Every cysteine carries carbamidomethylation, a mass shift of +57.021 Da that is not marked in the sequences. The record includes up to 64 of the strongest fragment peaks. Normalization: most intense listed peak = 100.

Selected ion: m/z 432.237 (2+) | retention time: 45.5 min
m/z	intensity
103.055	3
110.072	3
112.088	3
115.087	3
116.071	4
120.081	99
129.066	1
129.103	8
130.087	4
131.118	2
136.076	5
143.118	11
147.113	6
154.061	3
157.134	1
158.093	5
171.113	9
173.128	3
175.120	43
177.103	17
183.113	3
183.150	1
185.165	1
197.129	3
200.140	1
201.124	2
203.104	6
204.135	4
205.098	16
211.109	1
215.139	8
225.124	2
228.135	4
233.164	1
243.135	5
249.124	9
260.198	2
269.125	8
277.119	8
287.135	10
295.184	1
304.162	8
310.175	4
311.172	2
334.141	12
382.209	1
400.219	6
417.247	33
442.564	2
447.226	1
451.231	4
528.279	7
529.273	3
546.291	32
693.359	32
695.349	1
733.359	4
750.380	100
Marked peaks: [(175.120, "y1+"), (304.162, "y2+"), (417.247, "y3+"), (546.291, "y4+"), (693.359, "y5+"), (750.380, "y6+"), (171.113, "b2+"), (447.226, "b4+"), (158.093, "y1-NH3+"), (287.135, "y2-NH3+"), (400.219, "y3-NH3+"), (528.279, "y4-H2O+"), (733.359, "y6-NH3+"), (143.118, "a2+"), (177.103, "int. GF-CO"), (205.098, "int. GF"), (215.139, "int. EI-CO"), (225.124, "int. EI-H2O"), (243.135, "int. EI"), (249.124, "int. FE-CO"), (277.119, "int. FE"), (334.141, "int. GFE"), (112.088, "immonium R-NH3"), (120.081, "immonium F")]
Ranking:
#1 LGFEIER (prob. 99%)
Mods: none
Intensity explained: 82%
Backbone bonds with an ion: 6 of 6
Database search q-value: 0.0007
Precursor neutral mass: 862.459 Da
Order not fixed by the main ion series: none

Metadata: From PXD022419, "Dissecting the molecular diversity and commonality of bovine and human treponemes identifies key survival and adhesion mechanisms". Conditions of this sample: organism: Treponema sp. T19; material: cell pellet. The sample was digested using trypsin. Acquisition instrument: Q Exactive.